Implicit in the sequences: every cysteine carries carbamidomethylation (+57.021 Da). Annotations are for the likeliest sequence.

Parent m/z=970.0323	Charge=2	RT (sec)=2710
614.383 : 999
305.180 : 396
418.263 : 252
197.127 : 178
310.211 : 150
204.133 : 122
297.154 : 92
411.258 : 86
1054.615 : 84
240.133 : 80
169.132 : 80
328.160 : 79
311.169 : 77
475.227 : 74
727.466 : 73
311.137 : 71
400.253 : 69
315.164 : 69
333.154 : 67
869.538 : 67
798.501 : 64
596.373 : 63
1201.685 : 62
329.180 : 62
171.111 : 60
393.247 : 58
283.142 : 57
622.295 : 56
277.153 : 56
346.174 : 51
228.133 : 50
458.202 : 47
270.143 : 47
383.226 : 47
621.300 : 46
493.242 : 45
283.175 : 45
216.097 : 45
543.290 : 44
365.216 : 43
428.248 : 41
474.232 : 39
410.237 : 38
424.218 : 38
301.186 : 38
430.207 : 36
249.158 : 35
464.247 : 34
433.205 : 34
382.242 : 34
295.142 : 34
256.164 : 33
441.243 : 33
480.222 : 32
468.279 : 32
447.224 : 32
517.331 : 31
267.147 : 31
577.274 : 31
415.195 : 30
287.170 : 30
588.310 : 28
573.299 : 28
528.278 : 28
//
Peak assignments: 614.383 is y(6)+ | 305.180 is y(3)+ | 418.263 is y(4)+ | 197.127 is internal-PV | 310.211 is internal-IPV | 204.133 is y(2)+ | 297.154 is b(4)-H2O+ | 411.258 is internal-PVIT | 1054.615 is y(11)+ | 169.132 is internal-PV-CO | 328.160 is internal-GQAA | 727.466 is y(7)+ | 311.137 is internal-YF | 400.253 is y(4)-H2O+ | 315.164 is b(4)+ | 333.154 is internal-FGQ | 869.538 is y(9)+ | 798.501 is y(8)+ | 596.373 is y(6)-H2O+ | 1201.685 is y(12)+ | 329.180 is internal-AGSL | 171.111 is b(2)+ | 283.142 is internal-YF-CO | 277.153 is internal-LY | 228.133 is b(3)+ | 458.202 is internal-YFF | 216.097 is internal-AGS | 428.248 is b(5)+ | 410.237 is b(5)-H2O+ | 424.218 is internal-LYF | 249.158 is internal-LY-CO | 295.142 is internal-FF | 256.164 is internal-AAI | 480.222 is internal-FFGQ | 468.279 is internal-PVITG | 517.331 is y(5)+ | 267.147 is internal-FF-CO | 287.170 is y(3)-H2O+ | 573.299 is b(6)-H2O+
Interpretation: VAGSLYFFGQAAIPVITGK, 99%
Modified residues: none; Molecular formula: C93H143N21O24; Calculated monoisotopic mass: 1938.0615 Da; Intensity explained: 78%; Backbone bonds with an ion: 14 of 18; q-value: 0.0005; Species: Flavobacterium johnsoniae; Neutral mass: 1938.050 Da; Cleavage: one end was not made by the enzyme

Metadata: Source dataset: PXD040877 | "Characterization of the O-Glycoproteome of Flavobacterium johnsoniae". The biological source of the sample is Flavobacterium johnsoniae UW101. Experimental condition: strain: UW101; material: soluble fraction; extract: SDS-PAGE gel bands, trypsin digest. Protein cleavage by trypsin. MS used: Orbitrap Fusion Lumos.